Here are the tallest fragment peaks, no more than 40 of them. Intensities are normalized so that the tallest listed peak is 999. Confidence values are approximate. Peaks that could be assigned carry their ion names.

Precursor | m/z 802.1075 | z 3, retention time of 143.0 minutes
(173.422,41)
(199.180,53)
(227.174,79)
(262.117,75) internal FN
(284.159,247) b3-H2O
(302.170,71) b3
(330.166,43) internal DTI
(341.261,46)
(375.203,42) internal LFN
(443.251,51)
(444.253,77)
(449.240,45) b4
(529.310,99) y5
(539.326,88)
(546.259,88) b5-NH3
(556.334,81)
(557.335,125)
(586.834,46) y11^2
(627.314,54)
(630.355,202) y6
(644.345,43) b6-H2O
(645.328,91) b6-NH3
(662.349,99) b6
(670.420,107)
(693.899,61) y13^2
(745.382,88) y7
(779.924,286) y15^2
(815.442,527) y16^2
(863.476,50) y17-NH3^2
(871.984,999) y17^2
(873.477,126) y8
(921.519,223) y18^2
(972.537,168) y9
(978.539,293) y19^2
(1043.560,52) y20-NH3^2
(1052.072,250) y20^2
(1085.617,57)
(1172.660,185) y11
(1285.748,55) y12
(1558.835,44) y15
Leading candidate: STLFNVIAGDTISIVKDTPGVTR
Confidence in the match: high
Alternative assignments: n/a
Modified residues: none | Formula: C106H178N28O35 | Intensity explained: 84% | Neutral mass: 2403.301 Da | Order not fixed by the main ion series: S1-L3, G9-D10, S13-I14, P19-R23

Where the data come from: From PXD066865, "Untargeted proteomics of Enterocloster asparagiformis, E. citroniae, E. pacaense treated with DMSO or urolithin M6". Sample details: material: cell lysate; treatment: vehicle (DMSO); time: 4 h. Proteolysis was carried out with trypsin. Instrument = Orbitrap Fusion.